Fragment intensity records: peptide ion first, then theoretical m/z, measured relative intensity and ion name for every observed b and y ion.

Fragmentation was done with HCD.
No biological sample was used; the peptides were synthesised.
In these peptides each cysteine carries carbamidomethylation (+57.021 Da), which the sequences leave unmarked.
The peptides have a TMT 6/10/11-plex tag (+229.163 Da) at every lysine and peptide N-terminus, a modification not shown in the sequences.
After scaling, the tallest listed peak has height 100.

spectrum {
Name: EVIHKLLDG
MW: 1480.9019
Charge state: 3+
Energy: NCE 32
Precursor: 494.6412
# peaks
191.066  7 <y_2+>
304.150  2 <y_3+>
354.716  81 <b_4++>
359.213  9 <b_1+>
417.234  2 <y_4+>
456.279  12 <y_6++>
458.281  40 <b_2+>
512.821  2 <y_7++>
533.345  65 <b_5++>
571.365  100 <b_3+>
589.887  26 <b_6++>
646.429  5 <b_7++>
708.424  2 <b_4+>
774.492  28 <y_5+>
911.551  7 <y_6+>
}

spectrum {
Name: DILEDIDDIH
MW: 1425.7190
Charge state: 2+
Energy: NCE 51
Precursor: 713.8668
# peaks
156.077  100 <y_1+>
269.161  4 <y_2+>
345.197  86 <b_1+>
458.281  36 <b_2+>
571.365  17 <b_3+>
700.408  8 <b_4+>
815.435  19 <b_5+>
1043.546  1 <b_7+>
}

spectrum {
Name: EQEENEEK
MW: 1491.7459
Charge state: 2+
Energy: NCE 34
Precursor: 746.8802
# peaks
359.213  100 <b_1+>
376.276  100 <y_1+>
487.271  53 <b_2+>
505.318  68 <y_2+>
616.314  63 <b_3+>
634.361  21 <y_3+>
745.357  42 <b_4+>
748.404  53 <y_4+>
859.399  53 <b_5+>
877.446  42 <y_5+>
988.442  63 <b_6+>
1117.485  68 <b_7+>
1134.548  42 <y_7+>
}

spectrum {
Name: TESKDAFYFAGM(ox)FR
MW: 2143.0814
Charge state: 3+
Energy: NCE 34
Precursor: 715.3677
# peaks
175.119  22 <y_1+>
322.187  8 <y_2+>
331.218  8 <b_1+>
452.779  7 <b_4++>
460.260  9 <b_2+>
510.292  100 <b_5++>
526.244  2 <y_4+>
545.811  24 <b_6++>
547.292  2 <b_3+>
597.281  2 <y_5+>
619.345  40 <b_7++>
700.877  45 <b_8++>
744.350  3 <y_6+>
774.411  23 <b_9++>
809.930  17 <b_10++>
838.440  24 <b_11++>
842.921  3 <y_12++>
907.443  3 <y_13++>
911.958  3 <b_12++>
985.492  4 <b_13++>
1125.519  4 <y_9+>
}

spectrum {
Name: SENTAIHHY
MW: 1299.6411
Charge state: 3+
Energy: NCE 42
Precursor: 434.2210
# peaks
182.081  12 <y_1+>
317.202  48 <b_1+>
319.140  83 <y_2+>
446.245  100 <b_2+>
456.199  18 <y_3+>
560.288  72 <b_3+>
569.283  4 <y_4+>
640.320  2 <y_5+>
661.335  17 <b_4+>
732.373  11 <b_5+>
}

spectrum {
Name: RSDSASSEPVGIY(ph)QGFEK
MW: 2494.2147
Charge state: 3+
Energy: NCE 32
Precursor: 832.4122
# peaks
294.669  16 <b_3++>
338.185  4 <b_4++>
373.703  5 <b_5++>
376.276  44 <y_1+>
386.271  4 <b_1+>
417.219  8 <b_6++>
419.237  3 <y_5++>
460.735  16 <b_7++>
505.318  35 <y_2+>
525.257  87 <b_8++>
540.752  4 <y_6++>
573.783  74 <b_9++>
588.330  13 <b_3+>
597.294  7 <y_7++>
623.317  50 <b_10++>
625.805  7 <y_8++>
651.828  89 <b_11++>
675.362  4 <b_4+>
708.370  52 <b_12++>
709.408  100 <y_4+>
723.865  43 <y_10++>
746.399  4 <b_5+>
829.885  31 <b_13++>
833.431  10 <b_6+>
837.467  41 <y_5+>
893.914  12 <b_14++>
920.464  6 <b_7+>
922.425  8 <b_15++>
1049.506  52 <b_8+>
1080.496  53 <y_6+>
1193.581  7 <y_7+>
1245.627  23 <b_10+>
1250.602  32 <y_8+>
1302.649  13 <b_11+>
1349.670  5 <y_9+>
1415.733  5 <b_12+>
1446.723  15 <y_10+>
}

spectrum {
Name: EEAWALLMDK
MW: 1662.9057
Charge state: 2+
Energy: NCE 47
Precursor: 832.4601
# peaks
359.213  64 <b_1+>
376.276  61 <y_1+>
488.255  100 <b_2+>
491.303  12 <y_2+>
559.292  71 <b_3+>
622.343  9 <y_3+>
735.427  6 <y_4+>
745.372  35 <b_4+>
816.409  31 <b_5+>
848.511  3 <y_5+>
919.548  2 <y_6+>
929.493  8 <b_6+>
1042.577  1 <b_7+>
}

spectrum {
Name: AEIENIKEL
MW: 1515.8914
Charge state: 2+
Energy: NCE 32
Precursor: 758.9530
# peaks
301.207  36 <b_1+>
430.250  64 <b_2+>
543.334  29 <b_3+>
544.332  5 <y_7++>
618.402  38 <y_3+>
628.884  71 <b_7++>
672.377  31 <b_4+>
693.406  100 <b_8++>
731.486  12 <y_4+>
786.419  29 <b_5+>
845.529  21 <y_5+>
899.504  21 <b_6+>
974.572  21 <y_6+>
1087.656  19 <y_7+>
1216.699  17 <y_8+>
}